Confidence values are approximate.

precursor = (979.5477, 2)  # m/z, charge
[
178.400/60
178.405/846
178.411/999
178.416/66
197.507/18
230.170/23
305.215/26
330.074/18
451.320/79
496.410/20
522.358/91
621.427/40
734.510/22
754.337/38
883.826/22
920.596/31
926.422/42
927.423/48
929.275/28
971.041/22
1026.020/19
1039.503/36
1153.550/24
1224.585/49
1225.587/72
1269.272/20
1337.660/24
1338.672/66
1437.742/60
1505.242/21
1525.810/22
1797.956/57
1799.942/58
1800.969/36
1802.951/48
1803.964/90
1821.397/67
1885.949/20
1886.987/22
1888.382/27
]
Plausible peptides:
1. [+304.2071]-SC[+57.0215]SDTALNAIVAK[+304.2071] [90%]
Modified residues: a TMTpro tag on the N-terminus, carbamidomethylation on C2 and a TMTpro tag on K13
Mass error: +0.5 ppm
Backbone bonds with an ion: 8 of 12
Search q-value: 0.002
Source protein: Cerebellar degeneration-related protein 2-like (CDR2L, Q86X02)
Observed mass: 1957.081 Da
Peak labels: 305.215 = intact tag | 451.320 = y1 | 522.358 = y2 | 621.427 = y3 | 734.510 = y4 | 754.337 = b4 | 926.422 = b6 | 927.423 = b6 13C | 971.041 = p-NH3++ | 1039.503 = b7 | 1153.550 = b8 | 1224.585 = b9 | 1225.587 = b9 13C | 1337.660 = b10

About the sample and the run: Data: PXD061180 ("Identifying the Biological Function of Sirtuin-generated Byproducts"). This one is from Homo sapiens. Recorded for this sample: strain: HCT116; material: cell lysate; extract: soluble fraction after 48-58 °C heat gradient; multiplexed treatments: water control, O-acetyl-ADP-ribose, ADP-ribose, nicotinamide, NAD, AMP (1 mM each). Proteolysis: trypsin. Acquisition details: instrument Orbitrap Fusion Lumos, fragmentation HCD.